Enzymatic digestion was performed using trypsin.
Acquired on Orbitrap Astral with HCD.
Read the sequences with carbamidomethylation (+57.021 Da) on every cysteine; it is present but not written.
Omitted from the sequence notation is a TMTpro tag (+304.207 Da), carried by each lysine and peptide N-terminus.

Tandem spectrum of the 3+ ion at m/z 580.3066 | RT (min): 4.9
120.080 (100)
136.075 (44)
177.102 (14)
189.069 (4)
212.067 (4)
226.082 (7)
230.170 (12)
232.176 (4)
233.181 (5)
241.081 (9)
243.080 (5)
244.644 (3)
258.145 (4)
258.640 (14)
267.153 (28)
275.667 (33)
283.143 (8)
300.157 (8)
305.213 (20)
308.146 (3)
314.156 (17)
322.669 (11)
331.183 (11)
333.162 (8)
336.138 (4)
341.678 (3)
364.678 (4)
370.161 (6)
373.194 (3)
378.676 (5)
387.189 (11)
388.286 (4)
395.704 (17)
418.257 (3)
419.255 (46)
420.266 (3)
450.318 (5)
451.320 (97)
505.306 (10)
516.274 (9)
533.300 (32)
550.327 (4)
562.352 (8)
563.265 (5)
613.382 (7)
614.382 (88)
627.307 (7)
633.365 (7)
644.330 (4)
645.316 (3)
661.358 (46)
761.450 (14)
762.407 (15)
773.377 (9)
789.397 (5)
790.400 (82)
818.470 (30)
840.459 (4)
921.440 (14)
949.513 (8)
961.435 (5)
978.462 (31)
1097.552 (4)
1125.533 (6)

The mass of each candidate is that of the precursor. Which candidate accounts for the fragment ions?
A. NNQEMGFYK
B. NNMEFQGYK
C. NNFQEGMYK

The answer is NNQEMGFYK, option A. b and y ions matched: 12 for A, 5 for B and 5 for C.

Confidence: confident, 99%
Ions assigned:
* 451.320 = y1
* 614.382 = y2
* 761.450 = y3
* 818.470 = y4
* 949.513 = y5
* 419.255 = b1
* 533.300 = b2
* 661.358 = b3
* 790.400 = b4
* 921.440 = b5
* 978.462 = b6
* 1125.533 = b7
* 516.274 = b2-NH3
* 644.330 = b3-NH3
* 773.377 = b4-NH3
* 961.435 = b6-NH3
* 505.306 = a2
* 633.365 = a3
* 762.407 = a4
* 189.069 = MG internal
* 336.138 = MGF internal
* 120.080 = imm F
* 136.075 = imm Y
* 305.213 = intact tag